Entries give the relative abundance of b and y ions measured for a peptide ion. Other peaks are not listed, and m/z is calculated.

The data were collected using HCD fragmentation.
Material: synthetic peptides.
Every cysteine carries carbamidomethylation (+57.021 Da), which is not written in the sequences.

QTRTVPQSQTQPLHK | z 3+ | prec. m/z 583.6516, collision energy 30
147.1128	18	y1
230.1135	3	b2
284.1717	23	y2
293.6690	2	b5^2+
342.1954	23	b6^2+
362.2110	3	y6^2+
406.2247	14	b7^2+
449.7407	9	b8^2+
469.7563	3	y8^2+
487.2623	6	b4
494.3085	56	y4
564.2938	3	b10^2+
582.3120	27	y10^2+
586.3307	100	b5
622.3671	3	y5
628.3231	3	b11^2+
683.3835	3	b6
801.9210	3	b14^2+
811.4421	26	b7
851.4734	12	y7
898.4741	12	b8
938.5054	41	y8

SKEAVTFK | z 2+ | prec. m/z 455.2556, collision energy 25
147.1128	11	y1
216.1343	33	b2
294.1812	7	y2
345.1768	11	b3
395.2289	11	y3
411.7396	15	y7^2+
494.2973	7	y4
515.2824	4	b5
565.3344	26	y5
694.3770	100	y6
763.3985	4	b7

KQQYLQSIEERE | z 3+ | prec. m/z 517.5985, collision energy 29
148.0604	11	y1
257.1608	4	b2
274.6450	2	b4^2+
304.1616	7	y2
331.1870	7	b5^2+
338.1690	6	y5^2+
381.6851	1	y6^2+
385.2194	14	b3
395.2163	5	b6^2+
433.2041	29	y3
438.7323	8	b7^2+
445.7143	3	y7^2+
495.2744	1	b8^2+
548.2827	57	b4
562.2467	100	y4
661.3668	42	b5
675.3308	30	y5
702.3675	1	b11^2+
762.3629	78	y6
789.4254	9	b6
876.4574	12	b7
890.4214	14	y7

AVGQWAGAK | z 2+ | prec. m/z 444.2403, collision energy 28
147.1128	2	y1
171.1128	22	b2
228.1343	2	b3
275.1714	6	y3
346.2085	7	y4
408.7218	4	y8^2+
532.2878	15	y5
660.3464	4	y6
717.3679	100	y7
816.4363	3	y8

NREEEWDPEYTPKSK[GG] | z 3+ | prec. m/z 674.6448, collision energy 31
261.1557	4	y1
265.1219	4	b4^2+
271.1513	3	b2
287.1714	3	y4^2+
337.6952	1	y5^2+
348.1878	10	y2
400.1939	2	b3
422.6828	2	b6^2+
476.2827	7	y3
480.1963	3	b7^2+
528.7227	6	b8^2+
529.2365	9	b4
532.2745	25	y8^2+
573.3355	62	y4
593.2440	2	b9^2+
658.2791	30	b5
674.3832	26	y5
725.2995	2	b11^2+
837.4465	24	y6
844.3584	13	b6
954.4421	4	y14^2+
959.3854	100	b7
966.4891	9	y7
1063.5419	15	y8
1185.4807	18	b9
1348.5441	1	b10

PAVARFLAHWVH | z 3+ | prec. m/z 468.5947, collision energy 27
156.0768	100	y1
169.0972	21	b2
248.1555	2	b5^2+
255.1452	14	y2
268.1656	2	b3
289.6453	5	y4^2+
321.6897	2	b6^2+
325.1639	1	y5^2+
378.2318	4	b7^2+
413.7503	5	b8^2+
441.2245	9	y3
482.2798	46	b9^2+
533.2907	1	y8^2+
568.8093	14	y9^2+
575.3195	33	b10^2+
578.2834	5	y4
618.3434	53	y10^2+
624.8536	18	b11^2+
642.3722	2	b6
649.3205	4	y5
653.8620	77	y11^2+
755.4563	2	b7
826.4934	14	b8
963.5523	11	b9

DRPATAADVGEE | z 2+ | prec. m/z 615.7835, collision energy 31
148.0604	44	y1
272.1353	8	b2
277.1030	7	y2
306.6586	1	b6^2+
334.1245	12	y3
342.1772	4	b7^2+
399.6907	17	b8^2+
433.1929	5	y4
440.2252	4	b4
449.2249	6	b9^2+
477.7356	6	b10^2+
541.2729	6	b5
542.2569	3	b11^2+
548.2198	1	y5
612.3100	10	b6
683.3471	17	b7
798.3741	100	b8
897.4424	49	b9
954.4639	41	b10
959.4316	2	y10
1083.5065	24	b11